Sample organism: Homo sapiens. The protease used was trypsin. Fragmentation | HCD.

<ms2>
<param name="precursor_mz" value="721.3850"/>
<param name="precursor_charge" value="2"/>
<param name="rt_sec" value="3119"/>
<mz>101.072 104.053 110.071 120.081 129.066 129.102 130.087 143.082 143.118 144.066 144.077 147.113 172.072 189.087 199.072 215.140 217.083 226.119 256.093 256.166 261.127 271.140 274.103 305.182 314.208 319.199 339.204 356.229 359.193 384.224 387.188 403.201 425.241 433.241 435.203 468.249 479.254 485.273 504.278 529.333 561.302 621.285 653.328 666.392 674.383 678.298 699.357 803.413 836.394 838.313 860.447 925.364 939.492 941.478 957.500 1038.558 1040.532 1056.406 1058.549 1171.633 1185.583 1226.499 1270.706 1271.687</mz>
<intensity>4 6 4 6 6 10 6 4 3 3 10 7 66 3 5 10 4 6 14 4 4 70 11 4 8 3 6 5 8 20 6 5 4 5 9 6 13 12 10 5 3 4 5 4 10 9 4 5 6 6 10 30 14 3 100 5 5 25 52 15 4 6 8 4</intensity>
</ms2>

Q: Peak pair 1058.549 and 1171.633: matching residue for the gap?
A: Spacing 113.084 -> leucine or isoleucine (L/I), residue mass 113.084.

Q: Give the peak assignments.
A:
147.113 → y1+ +K
305.182 → y3+ +SA
433.241 → y4+ +Q
504.278 → y5+ +A
674.383 → y7+ +GI
860.447 → y9+ +GE
957.500 → y10+ +P
479.254 → y10++
1058.549 → y11+ +T
1171.633 → y12+ +I
1270.706 → y13+ +V
172.072 → b1+ +[Carbamyl]-Q
271.140 → b2+ +V
384.224 → b3+ +I
485.273 → b4+ +T
129.102 → y1-H2O+
130.087 → y1-NH3+
939.492 → y10-H2O+
1040.532 → y11-H2O+
468.249 → b4-NH3+
144.077 → a1+
356.229 → a3+
215.140 → IT internal
314.208 → VIT internal
101.072 → immonium Q

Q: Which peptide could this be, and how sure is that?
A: [Carbamyl]-QVITPGEGIAQSAK
Probability correct: 0.99
Apparently also in the isolation window: DTGLMSC[Carbamidomethyl]GWC[Carbamidomethyl]QK (2+), giving b2+ 217.083, b3+ 274.103, b4+ 387.188, y3+ 435.203, y4+ 621.285, y7+ 925.364, y8+ 1056.406